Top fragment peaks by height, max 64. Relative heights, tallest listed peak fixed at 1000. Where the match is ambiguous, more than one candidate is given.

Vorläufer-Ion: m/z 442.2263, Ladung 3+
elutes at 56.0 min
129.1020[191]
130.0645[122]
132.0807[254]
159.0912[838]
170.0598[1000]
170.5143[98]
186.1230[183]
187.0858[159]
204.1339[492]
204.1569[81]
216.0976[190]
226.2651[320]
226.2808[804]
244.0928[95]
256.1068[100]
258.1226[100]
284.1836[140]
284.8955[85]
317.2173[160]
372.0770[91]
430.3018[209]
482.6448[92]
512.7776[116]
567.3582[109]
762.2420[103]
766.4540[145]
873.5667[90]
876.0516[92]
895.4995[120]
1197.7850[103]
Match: WNEEAQHLLGK, 99%
Modified residues: none; Chemical formula: C59H89N17O18; Monoisotopic mass: 1323.6571 Da; Explained intensity: 40%; Cleavages seen: 7 of 10; Precursor neutral mass: 1323.657 Da
Annotation:
| m/z | ion |
|---|---|
| 129.1020 | y1-H2O |
| 159.0912 | immonium W |
| 186.1230 | y2-H2O |
| 204.1339 | y2 |
| 284.1836 | y5++ |
| 317.2173 | y3 |
| 430.3018 | y4 |
| 512.7776 | y9++ |
| 567.3582 | y5 |
| 766.4540 | y7 |
| 895.4995 | y8 |

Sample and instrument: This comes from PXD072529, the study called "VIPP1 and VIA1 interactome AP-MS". Species listed for the study: Synechocystis sp. PCC 6803 and Chlamydomonas reinhardtii. Sample details: extract: co-immunoprecipitation eluate, in-gel trypsin digest. Cleaved with trypsin. The fragments were produced by HCD.